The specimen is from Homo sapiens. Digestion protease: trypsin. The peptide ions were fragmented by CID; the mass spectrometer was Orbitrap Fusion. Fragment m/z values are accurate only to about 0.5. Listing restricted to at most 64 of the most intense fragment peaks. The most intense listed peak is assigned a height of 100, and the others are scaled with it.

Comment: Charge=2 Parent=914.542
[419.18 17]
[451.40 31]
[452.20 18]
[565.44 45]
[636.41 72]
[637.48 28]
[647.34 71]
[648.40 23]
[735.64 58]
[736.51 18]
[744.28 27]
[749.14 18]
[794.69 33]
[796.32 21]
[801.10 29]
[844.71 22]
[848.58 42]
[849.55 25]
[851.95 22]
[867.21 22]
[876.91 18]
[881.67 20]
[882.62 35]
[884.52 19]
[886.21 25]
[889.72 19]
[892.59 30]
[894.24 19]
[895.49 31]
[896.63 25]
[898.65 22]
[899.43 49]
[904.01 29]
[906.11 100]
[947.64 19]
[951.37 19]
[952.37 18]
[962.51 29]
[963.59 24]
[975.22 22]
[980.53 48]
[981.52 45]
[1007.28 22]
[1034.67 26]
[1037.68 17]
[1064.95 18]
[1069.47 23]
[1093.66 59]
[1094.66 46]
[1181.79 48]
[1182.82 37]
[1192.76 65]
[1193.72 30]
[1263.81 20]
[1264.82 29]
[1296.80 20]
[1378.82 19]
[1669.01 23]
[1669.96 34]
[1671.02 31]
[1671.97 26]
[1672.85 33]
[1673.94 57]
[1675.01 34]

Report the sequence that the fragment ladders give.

With a charge of 2+, the precursor at m/z 914.542 amounts to 1827.069 Da as a neutral molecule.

Starting from water plus a proton (19.018), the y series reads from the C-terminus:
y1 451.40: +432.38 = K(+304.21)
y2 565.44: +114.04 = N
y3 636.41: +70.97 = A
y4 735.64: +99.23 = V
y5 848.58: +112.94 = L/I
y6 947.64: +99.06 = V
y7 1034.67: +87.03 = S
y8 1181.79: +147.12 = F
y9 1296.80: +115.01 = D
Spacing between the final y ion and MH+: 531.28 = a mass that would fit A + R, or L/I + N, or Q + V, after taking off the terminal +304.21

Take a proton (1.007) as the start and read the b series from the N-terminus:
b1 419.18: +418.17 = N with the terminal +304.21
b3 647.34: +228.16 = a mass that would fit D + L/I, or E + V, or M + P, or N + N
b4 794.69: +147.35 = F
b5 881.67: +86.98 = S
b6 980.53: +98.86 = V
b7 1093.66: +113.13 = L/I
b8 1192.76: +99.10 = V
b9 1263.81: +71.05 = A
Delta (MH+ - H2O - last b): 546.26 = a mass that would fit K(+304.21) + N

From b 419.18, y 1296.80 and the neutral mass: 113.10 = L/I

Answer: the peptide is (+304.21)-NLDFSVIVANK(+304.21), with calculated mass 1827.075 Da. Telling L from I takes more than these masses.

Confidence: very high, 99%
Peak identities:
  636.41 y3
  647.34 b3
  1192.76 b8
  1093.66 b7
  735.64 y4
  980.53 b6
  1181.79 y8
  1094.66 b7 M+1
  565.44 y2
  848.58 y5
  1182.82 y8 M+1
  794.69 b4
  451.40 y1
  1193.72 b8 M+1
  962.51 b6-H2O
  637.48 y3 M+1
  1034.67 y7
  849.55 y5 M+1
  648.40 b3 M+1
  1263.81 b9
  881.67 b5
  1296.80 y9
  947.64 y6
  736.51 y4 M+1
  419.18 b1